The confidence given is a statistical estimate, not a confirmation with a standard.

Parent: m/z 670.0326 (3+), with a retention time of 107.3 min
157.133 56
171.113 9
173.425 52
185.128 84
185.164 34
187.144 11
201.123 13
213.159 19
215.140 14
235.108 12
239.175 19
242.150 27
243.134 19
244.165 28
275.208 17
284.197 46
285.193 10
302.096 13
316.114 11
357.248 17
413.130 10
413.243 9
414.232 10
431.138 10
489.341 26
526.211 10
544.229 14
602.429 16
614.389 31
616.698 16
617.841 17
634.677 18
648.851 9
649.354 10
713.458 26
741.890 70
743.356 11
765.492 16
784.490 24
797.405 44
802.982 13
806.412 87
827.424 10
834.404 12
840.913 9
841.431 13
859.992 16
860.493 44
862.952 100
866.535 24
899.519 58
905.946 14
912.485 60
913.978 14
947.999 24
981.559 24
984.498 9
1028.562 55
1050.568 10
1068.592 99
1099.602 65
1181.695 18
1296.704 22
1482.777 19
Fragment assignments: y(2) at 275.21; y(4) at 489.34; y(5) at 602.43; y(6) at 765.49; y(7) at 866.54; y(8) at 981.56; y(9) at 1068.59; y(10) at 1181.70; y(11) at 1296.70; y(11)^2 at 648.85; y(13) at 1482.78; y(13)^2 at 741.89; y(14)^2 at 806.41; y(15)^2 at 862.95; y(16)^2 at 912.49; y(17)^2 at 948.00; b(2) at 185.13; b(3) at 284.20; b(8) at 827.42; y(9)-H2O at 1050.57; y(14)-H2O^2 at 797.41; a(2) at 157.13; int. AV at 171.11; int. VL-CO at 185.16; int. IT-CO at 187.14; int. IS at 201.12; int. VL at 213.16; int. IT at 215.14; int. LE at 243.13; int. GED at 302.10; int. EGE at 316.11; int. AVLE at 413.24; int. EGED at 431.14; y(11)^2 M+1 at 649.35
Candidate: LAVLEGEDISDTYITLKK (confidence 99%)
PTMs: none; Elemental formula: C90H150N20O31; Theoretical neutral mass: 2007.0776 Da; Precursor mass error: -0.8 ppm; Bonds covered: 14 of 17; Taxon: [Clostridium] asparagiforme; Stretches of unproven order: G6-E7, T15-L16

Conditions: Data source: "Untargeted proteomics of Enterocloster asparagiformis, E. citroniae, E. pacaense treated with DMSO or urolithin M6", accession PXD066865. The sample: material: cell lysate; treatment: vehicle (DMSO); time: 4 h. Proteins were cut into peptides with trypsin. The instrument used was Orbitrap Fusion.